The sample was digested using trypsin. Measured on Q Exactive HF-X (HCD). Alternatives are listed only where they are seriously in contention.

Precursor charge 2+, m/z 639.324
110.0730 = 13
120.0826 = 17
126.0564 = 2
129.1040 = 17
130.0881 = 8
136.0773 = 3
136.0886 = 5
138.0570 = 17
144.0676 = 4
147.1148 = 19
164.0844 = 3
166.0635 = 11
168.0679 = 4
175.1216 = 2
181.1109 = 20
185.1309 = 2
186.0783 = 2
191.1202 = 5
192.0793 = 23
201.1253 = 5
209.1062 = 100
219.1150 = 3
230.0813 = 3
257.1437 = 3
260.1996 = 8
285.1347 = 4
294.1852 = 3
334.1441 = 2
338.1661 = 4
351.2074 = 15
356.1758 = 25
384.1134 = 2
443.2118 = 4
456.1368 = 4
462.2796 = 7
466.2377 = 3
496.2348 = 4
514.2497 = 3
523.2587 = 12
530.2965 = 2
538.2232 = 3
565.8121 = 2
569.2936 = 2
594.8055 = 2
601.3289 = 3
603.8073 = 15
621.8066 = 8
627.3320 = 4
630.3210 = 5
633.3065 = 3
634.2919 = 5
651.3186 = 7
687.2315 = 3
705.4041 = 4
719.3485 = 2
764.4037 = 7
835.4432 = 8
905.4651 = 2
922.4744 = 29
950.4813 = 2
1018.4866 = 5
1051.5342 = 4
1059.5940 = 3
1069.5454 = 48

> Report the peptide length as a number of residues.
It contains 12 residues.

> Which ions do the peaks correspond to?
y1 +K (147.1148) | y2 +F (294.1852) | y3 +G (351.2074) | y4 +D (466.2377) | y5 +G (523.2587) | y6 +Q (651.3186) | y7 +I (764.4037) | y8 +A (835.4432) | y9 +S (922.4744) | y10 +F (1069.5454) | y11++ +H (603.8073) | b2 +AH (209.1062) | b3 +F (356.1758) | b4 +S (443.2118) | b5 +A (514.2497) | b6 +I (627.3320) | y1-H2O (129.1040) | y1-NH3 (130.0881) | y6-H2O (633.3065) | y6-NH3 (634.2919) | y10-H2O (1051.5342) | y11-H2O++ (594.8055) | b3-H2O (338.1661) | b5-H2O (496.2348) | a2 (181.1109) | precursor-H2O++ (630.3210) | int AI (185.1309) | int GDG (230.0813) | Imm-H (110.0730) | Imm-F (120.0826)

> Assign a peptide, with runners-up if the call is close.
AHFSAIQGDGFK
Probability correct: 99%

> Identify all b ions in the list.
b2, b3, b4, b5 and b6.

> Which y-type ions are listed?
y1, y2, y3, y4, y5, y6, y7, y8, y9, y10 and y11.

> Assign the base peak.
The peak at m/z 209.1062 is the ion b2, which here means the first 2 residues (AH), charge 1+.